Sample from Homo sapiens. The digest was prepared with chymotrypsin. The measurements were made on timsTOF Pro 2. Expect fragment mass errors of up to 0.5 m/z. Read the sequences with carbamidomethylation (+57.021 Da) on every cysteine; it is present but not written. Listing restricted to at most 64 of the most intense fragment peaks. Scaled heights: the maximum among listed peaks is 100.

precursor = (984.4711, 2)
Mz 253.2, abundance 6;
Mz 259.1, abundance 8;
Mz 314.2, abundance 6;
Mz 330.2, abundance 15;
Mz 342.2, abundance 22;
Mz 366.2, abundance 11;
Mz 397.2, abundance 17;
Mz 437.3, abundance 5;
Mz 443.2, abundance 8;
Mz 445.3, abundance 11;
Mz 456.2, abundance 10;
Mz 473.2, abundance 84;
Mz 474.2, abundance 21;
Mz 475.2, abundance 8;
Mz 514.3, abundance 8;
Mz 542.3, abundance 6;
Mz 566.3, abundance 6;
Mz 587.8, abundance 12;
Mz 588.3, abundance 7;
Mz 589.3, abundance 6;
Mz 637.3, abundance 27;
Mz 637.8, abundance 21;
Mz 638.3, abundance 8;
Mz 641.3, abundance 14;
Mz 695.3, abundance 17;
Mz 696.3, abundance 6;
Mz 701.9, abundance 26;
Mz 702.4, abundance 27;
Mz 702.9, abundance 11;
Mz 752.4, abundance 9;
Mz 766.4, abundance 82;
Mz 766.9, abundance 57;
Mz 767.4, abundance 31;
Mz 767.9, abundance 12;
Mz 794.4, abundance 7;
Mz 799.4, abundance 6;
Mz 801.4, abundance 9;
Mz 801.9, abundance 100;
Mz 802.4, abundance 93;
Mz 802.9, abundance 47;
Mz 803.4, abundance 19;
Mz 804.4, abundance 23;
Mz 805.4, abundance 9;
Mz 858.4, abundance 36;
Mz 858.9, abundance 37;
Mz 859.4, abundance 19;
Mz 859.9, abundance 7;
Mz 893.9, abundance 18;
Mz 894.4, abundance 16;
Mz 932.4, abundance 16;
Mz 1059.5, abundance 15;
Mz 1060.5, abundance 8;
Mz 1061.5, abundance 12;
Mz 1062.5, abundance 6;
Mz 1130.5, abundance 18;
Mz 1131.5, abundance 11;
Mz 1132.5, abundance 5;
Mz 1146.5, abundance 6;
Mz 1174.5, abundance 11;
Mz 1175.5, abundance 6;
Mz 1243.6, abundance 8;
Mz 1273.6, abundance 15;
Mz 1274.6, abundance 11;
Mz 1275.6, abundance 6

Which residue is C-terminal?
Y, that is, tyrosine.

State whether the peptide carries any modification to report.
No.

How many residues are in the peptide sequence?
Residues: 18.

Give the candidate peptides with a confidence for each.
AAAQMPAYQELVEEAIAY (confident)

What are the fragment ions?
253.2 -> y2 | 314.2 -> a4 | 342.2 -> b4 | 366.2 -> y3 | 437.3 -> y4 | 445.3 -> a5 | 456.2 -> b5-NH3 | 473.2 -> b5 | 474.2 -> b5 iso1 | 542.3 -> a6 | 566.3 -> y5 | 641.3 -> b7 | 695.3 -> y6 | 696.3 -> y6 iso1 | 794.4 -> y7 | 804.4 -> b8 | 805.4 -> b8 iso1 | 932.4 -> b9 | 1061.5 -> b10 | 1062.5 -> b10 iso1 | 1174.5 -> b11 | 1175.5 -> b11 iso1 | 1273.6 -> b12 | 1274.6 -> b12 iso1

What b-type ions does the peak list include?
b4, b5, b7, b8, b9, b10, b11 and b12.

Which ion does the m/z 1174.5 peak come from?
The ion b11 gives the peak at m/z 1174.5; it corresponds to the first 11 residues (AAAQMPAYQEL), charge 1+.

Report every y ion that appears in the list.
y2, y3, y4, y5, y6 and y7.

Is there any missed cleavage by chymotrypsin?
2 missed: after Y8 and L11.